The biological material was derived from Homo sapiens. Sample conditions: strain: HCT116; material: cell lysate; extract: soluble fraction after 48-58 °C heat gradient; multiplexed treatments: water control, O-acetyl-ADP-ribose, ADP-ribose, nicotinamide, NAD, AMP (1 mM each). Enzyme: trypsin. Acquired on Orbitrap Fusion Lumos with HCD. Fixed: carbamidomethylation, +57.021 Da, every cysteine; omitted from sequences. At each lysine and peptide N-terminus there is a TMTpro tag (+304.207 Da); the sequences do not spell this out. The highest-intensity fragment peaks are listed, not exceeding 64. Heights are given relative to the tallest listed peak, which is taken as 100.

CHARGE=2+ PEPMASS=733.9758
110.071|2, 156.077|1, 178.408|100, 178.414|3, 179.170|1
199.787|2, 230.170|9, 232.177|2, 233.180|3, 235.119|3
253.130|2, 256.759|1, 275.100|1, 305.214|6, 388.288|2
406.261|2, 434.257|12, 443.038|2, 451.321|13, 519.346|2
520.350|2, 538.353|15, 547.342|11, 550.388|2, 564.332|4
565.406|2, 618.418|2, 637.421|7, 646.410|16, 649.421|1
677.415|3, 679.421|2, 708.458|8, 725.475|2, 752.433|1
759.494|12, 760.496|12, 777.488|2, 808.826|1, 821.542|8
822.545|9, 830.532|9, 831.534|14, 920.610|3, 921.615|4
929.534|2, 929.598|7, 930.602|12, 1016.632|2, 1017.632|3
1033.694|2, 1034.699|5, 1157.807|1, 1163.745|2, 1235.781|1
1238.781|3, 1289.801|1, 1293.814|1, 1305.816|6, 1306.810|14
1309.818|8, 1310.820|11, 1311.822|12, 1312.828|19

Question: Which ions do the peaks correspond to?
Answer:
451.32,y(1) +K
538.35,y(2) +S
637.42,y(3) +V
708.46,y(4) +A
821.54,y(5) +L
920.61,y(6) +V
1033.69,y(7) +L
434.26,b(1) +E
547.34,b(2) +L
646.41,b(3) +V
759.49,b(4) +L
830.53,b(5) +A
929.60,b(6) +V
1016.63,b(7) +S
406.26,a(1)
519.35,a(2)
618.42,a(3)
305.21,cleaved tag

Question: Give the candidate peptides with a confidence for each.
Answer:
1. ELVLAVSK - very high

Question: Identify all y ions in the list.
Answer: y1, y2, y3, y4, y5, y6 and y7.

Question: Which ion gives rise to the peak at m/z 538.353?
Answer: The annotation at m/z 538.353 is y(2), which stands for the last 2 residues (SK), charge 1+.